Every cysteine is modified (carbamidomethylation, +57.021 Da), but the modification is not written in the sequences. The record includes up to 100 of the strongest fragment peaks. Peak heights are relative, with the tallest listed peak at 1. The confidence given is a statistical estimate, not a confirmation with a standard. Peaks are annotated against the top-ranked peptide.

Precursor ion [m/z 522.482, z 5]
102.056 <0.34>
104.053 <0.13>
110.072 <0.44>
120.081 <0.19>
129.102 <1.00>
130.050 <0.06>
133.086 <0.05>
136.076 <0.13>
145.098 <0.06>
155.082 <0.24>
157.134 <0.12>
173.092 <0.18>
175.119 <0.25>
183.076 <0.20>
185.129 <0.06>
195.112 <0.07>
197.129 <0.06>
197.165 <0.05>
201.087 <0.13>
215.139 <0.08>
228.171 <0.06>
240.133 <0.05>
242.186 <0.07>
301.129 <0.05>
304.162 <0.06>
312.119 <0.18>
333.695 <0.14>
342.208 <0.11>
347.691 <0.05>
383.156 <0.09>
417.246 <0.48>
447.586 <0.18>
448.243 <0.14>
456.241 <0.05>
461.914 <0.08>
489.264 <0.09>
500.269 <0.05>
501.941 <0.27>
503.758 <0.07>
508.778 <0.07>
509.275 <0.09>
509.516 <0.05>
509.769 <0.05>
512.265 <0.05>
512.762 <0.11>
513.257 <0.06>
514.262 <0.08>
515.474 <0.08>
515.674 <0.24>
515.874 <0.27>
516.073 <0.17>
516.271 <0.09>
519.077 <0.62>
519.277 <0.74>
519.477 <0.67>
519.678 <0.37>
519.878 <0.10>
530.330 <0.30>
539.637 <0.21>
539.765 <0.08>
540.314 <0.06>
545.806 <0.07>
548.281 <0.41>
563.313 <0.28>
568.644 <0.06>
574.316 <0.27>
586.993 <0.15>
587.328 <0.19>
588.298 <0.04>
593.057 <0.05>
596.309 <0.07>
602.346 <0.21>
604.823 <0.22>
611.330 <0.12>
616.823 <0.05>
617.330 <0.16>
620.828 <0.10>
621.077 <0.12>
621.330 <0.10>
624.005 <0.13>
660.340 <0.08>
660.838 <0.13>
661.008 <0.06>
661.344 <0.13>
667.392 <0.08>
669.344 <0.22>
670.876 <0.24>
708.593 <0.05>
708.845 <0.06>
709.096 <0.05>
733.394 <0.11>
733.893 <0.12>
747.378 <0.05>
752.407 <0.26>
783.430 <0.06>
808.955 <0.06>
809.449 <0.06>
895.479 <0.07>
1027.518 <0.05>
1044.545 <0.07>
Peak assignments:
| m/z | ion |
|---|---|
| 175.119 | y1+ +R |
| 304.162 | y2+ +E |
| 417.246 | y3+ +L |
| 530.330 | y4+ +I |
| 667.392 | y5+ +H |
| 895.479 | y7+ +NN |
| 448.243 | y7++ |
| 512.762 | y8++ +E |
| 548.281 | y9++ +A |
| 604.823 | y10++ +L |
| 669.344 | y11++ +E |
| 733.394 | y12++ +K |
| 489.264 | y12+++ |
| 574.316 | y15+++ +GVV |
| 617.330 | y16+++ +E |
| 661.008 | y17+++ +M |
| 242.186 | b2+ +KL |
| 1044.545 | b9+ |
| 503.758 | y8-H2O++ |
| 539.765 | y9-NH3++ |
| 596.309 | y10-NH3++ |
| 660.340 | y11-H2O++ |
| 1027.518 | b9-NH3+ |
| 514.262 | b9-NH3++ |
| 519.077 | prec-NH3^5 |
| 500.269 | internal LKEE |
| 102.056 | imm. E |
| 104.053 | imm. M |
| 110.072 | imm. H |
| 519.277 | prec-NH3^5 M+1 |
| 519.477 | prec-NH3^5 M+2 |
| 519.678 | prec-NH3^5 M+3 |
| 660.838 | y11-H2O++ M+1 |
| 661.344 | y17+++ M+1 |
| 733.893 | y12++ M+1 |
Assignment: KLKEEMEGVVKELAENNHILER, high, 99%
Modifications: none
Monoisotopic mass: 2607.3690 Da
Matched intensity: 47%
Cleavages seen: 16 of 21
Source protein: Serine/threonine-protein kinase TBK1 (TBK1, Q9UHD2)
Residues: 692-713
Protein's organism: Homo sapiens
Neutral mass: 2607.374 Da
Residues the ladder does not order: K1-L2, K3-E5, G8-V9

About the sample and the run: The sample analysed here came from Homo sapiens. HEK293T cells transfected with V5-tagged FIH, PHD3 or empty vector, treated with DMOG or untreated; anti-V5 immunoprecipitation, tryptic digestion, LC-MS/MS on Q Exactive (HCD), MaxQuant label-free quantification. Recorded for this sample: strain: HEK293T; medium: DMEM with 10% fetal calf serum and 2 mM glutamine; method: Q Exactive, HCD, label-free. Protease: trypsin. Fragmentation by HCD.